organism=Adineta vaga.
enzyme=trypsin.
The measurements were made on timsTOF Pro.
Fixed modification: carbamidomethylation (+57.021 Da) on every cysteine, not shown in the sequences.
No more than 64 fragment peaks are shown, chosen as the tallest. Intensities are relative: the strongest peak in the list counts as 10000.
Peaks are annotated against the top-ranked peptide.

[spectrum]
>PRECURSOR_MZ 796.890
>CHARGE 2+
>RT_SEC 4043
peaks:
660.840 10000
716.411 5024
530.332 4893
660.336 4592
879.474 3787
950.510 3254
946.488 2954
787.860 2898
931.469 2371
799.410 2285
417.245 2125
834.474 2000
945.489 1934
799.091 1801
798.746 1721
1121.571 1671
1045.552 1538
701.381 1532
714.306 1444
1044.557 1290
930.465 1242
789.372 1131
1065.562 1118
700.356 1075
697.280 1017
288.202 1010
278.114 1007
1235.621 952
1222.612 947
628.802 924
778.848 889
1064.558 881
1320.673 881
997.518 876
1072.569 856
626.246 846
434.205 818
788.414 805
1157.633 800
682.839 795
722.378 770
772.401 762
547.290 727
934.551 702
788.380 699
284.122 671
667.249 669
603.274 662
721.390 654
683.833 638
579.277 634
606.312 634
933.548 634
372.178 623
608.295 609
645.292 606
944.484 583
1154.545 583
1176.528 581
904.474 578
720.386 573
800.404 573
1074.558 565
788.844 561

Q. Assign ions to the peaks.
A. 288.202 y2+ | 417.245 y3+ | 530.332 y4+ | 626.246 b6-NH3+ | 682.839 y11++ | 697.280 b7-NH3+ | 714.306 b7+ | 716.411 y5+ | 788.380 p-NH3++ | 879.474 y6+ | 950.510 y7+ | 1064.558 y8+ | 1065.562 y8+ isotope | 1121.571 y9+ | 1176.528 b10+ | 1235.621 y10+

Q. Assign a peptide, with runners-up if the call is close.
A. LDENGNAYWLELR
Reliability: almost certain, 99%

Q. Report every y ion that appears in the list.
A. y2, y3, y4, y5, y6, y7, y8, y9, y10 and y11.

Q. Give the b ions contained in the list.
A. b7 and b10.